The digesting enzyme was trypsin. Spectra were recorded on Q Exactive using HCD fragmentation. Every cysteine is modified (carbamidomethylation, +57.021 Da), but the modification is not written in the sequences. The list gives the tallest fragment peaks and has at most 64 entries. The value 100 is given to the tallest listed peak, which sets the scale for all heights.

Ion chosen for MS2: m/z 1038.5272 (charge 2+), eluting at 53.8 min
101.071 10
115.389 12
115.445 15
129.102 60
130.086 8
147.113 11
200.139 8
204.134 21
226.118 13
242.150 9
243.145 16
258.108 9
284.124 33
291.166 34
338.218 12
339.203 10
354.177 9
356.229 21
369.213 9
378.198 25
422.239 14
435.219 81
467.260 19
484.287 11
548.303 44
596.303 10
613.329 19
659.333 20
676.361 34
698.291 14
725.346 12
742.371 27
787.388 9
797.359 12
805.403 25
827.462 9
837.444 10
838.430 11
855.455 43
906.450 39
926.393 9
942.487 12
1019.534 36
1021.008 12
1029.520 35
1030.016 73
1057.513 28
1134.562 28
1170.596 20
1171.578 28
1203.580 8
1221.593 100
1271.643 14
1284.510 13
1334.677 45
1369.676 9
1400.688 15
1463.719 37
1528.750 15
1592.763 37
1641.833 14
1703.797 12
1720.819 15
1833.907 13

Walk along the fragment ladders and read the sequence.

The precursor at m/z 1038.5272, charge 2+, has a neutral mass of 2075.040 Da.

From a start of water plus a proton (19.018), the y ions read from the C-terminal end:
y1 147.113: +128.095 = K
y2 204.134: +57.021 = G
y3 291.166: +87.032 = S
y4 378.198: +87.032 = S
y5 435.219: +57.021 = G
y6 548.303: +113.084 = L/I
y7 676.361: +128.058 = Q
y8 805.403: +129.042 = E
y9 906.450: +101.047 = T
y10 1019.534: +113.084 = L/I
y11 1134.562: +115.028 = D
y12 1221.593: +87.031 = S
y13 1334.677: +113.084 = L/I
y14 1463.719: +129.042 = E
y15 1592.763: +129.044 = E
y16 1720.819: +128.056 = Q
y17 1833.907: +113.088 = L/I
Final y -> MH+: 242.14 = possibly E + L/I, or K + N

b series (read from the N-terminus; start 1.007, a proton):
b2 243.145: +242.138 = possibly E + L/I, or K + N
b3 356.229: +113.084 = L/I
b4 484.287: +128.058 = Q
b5 613.329: +129.042 = E
b6 742.371: +129.042 = E
b7 855.455: +113.084 = L/I
b8 942.487: +87.032 = S
b9 1057.513: +115.026 = D
b10 1170.596: +113.083 = L/I
b11 1271.643: +101.047 = T
b12 1400.688: +129.045 = E
b13 1528.750: +128.062 = Q
b14 1641.833: +113.083 = L/I

These steps get as far as (242.138 Da)LQEELSDLTEQLGSSGK, leaving the gaps open. L is written for L/I.

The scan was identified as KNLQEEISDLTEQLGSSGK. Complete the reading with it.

242.138: KN, 242.138 by calculation
Total: 2075.038 Da calculated, 2075.040 Da from the precursor.

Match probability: 99%
Labelled peaks: 101.07: imm. Q, 129.10: y1-H2O, 130.09: y1-NH3, 147.11: y1, 204.13: y2, 226.12: b2-NH3, 242.15: int. LQ, 243.15: b2, 258.11: int. QE, 291.17: y3, 338.22: b3-H2O, 339.20: b3-NH3, 356.23: b3, 378.20: y4, 435.22: y5, 467.26: b4-NH3, 484.29: b4, 548.30: y6, 596.30: b5-NH3, 613.33: b5, 659.33: y7-NH3, 676.36: y7, 725.35: b6-NH3, 742.37: b6, 787.39: y8-H2O, 805.40: y8, 827.46: a7, 837.44: b7-H2O, 838.43: b7-NH3, 855.46: b7, 906.45: y9, 942.49: b8, 1019.53: y10, 1029.52: parent-H2O^2+, 1030.02: parent-NH3^2+, 1057.51: b9, 1134.56: y11, 1170.60: b10, 1203.58: y12-H2O, 1221.59: y12, 1271.64: b11, 1334.68: y13, 1400.69: b12, 1463.72: y14, 1528.75: b13, 1592.76: y15, 1641.83: b14, 1703.80: y16-NH3, 1720.82: y16, 1833.91: y17